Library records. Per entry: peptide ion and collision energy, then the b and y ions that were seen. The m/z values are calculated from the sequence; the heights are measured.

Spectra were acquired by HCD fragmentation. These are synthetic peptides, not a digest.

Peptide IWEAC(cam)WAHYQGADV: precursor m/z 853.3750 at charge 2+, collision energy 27
233.113 10 y2
300.171 100 b2
361.172 11 y4
429.213 36 b3
500.250 10 b4
652.294 9 y6
660.281 8 b5
673.293 9 b10^2+
789.353 30 y7
794.836 11 b13^2+
860.390 14 y8
1046.469 28 y9
1206.500 32 y10
1217.520 12 b9
1277.537 52 y11
1345.578 26 b10
1406.579 47 y12

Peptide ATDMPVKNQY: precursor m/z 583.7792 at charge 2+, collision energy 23
173.092 24 b2
182.081 26 y1
288.119 100 b3
310.140 4 y2
326.177 1 y5^2+
372.191 1 b7^2+
374.703 17 y6^2+
419.159 28 b4
424.183 4 y3
429.213 5 b8^2+
440.223 7 y7^2+
493.242 18 b9^2+
497.737 2 y8^2+
516.212 3 b5
548.261 2 y9^2+
552.278 11 y4
615.281 4 b6
651.346 3 y5
743.376 2 b7
748.399 74 y6
857.419 5 b8
879.439 7 y7
985.477 11 b9
994.466 12 y8
1095.514 1 y9

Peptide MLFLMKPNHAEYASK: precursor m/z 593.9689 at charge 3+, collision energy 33
147.113 18 y1
234.145 21 y2
245.132 62 b2
305.182 12 y3
392.200 26 b3
403.196 5 y7^2+
460.217 3 y8^2+
468.245 15 y4
505.284 3 b4
508.743 25 y9^2+
572.791 30 y10^2+
592.309 2 b10^2+
597.288 11 y5
638.311 32 y11^2+
668.325 29 y6
694.853 37 y12^2+
768.387 80 y13^2+
805.384 12 y7
824.929 17 y14^2+
919.427 5 y8
1016.480 100 y9
1144.575 13 y10
1275.615 9 y11

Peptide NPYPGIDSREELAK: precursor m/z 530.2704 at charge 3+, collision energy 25
147.113 8 y1
212.103 5 b2
218.150 1 y2
331.234 1 y3
375.166 11 b3
416.730 23 y7^2+
460.277 1 y4
474.243 2 y8^2+
559.296 7 y10^2+
607.822 100 y11^2+
629.789 1 b11^2+
642.325 1 b6
686.331 1 b12^2+
689.354 13 y12^2+
721.849 2 b13^2+
737.880 4 y13^2+
757.352 3 b7
832.452 1 y7
947.479 1 y8

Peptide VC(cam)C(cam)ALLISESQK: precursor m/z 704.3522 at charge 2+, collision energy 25
147.113 8 y1
260.106 55 b2
362.203 11 y3
420.137 17 b3
491.174 13 b4
491.246 8 y4
574.803 8 y10^2+
578.278 63 y5
604.258 13 b5
654.818 43 y11^2+
691.362 52 y6
717.342 26 b6
804.446 56 y7
830.426 12 b7
917.530 39 y8
988.567 38 y9
1148.598 100 y10
1308.629 2 y11

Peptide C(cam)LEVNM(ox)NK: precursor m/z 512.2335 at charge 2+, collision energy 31
147.113 35 y1
261.156 15 y2
274.122 35 b2
403.165 48 b3
408.191 13 y3
502.233 5 b4
522.234 46 y4
621.302 58 y5
750.345 100 y6
863.429 14 y7

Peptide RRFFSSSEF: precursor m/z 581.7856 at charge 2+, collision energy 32
166.086 42 y1
295.129 4 y2
304.177 5 b4^2+
313.210 6 b2
347.693 6 b5^2+
391.209 8 b6^2+
434.725 15 b7^2+
460.278 2 b3
469.193 1 y4
499.246 100 b8^2+
556.225 1 y5
607.346 1 b4
694.378 1 b5
703.293 1 y6
781.410 1 b6
868.442 1 b7
997.485 2 b8
1006.463 2 y8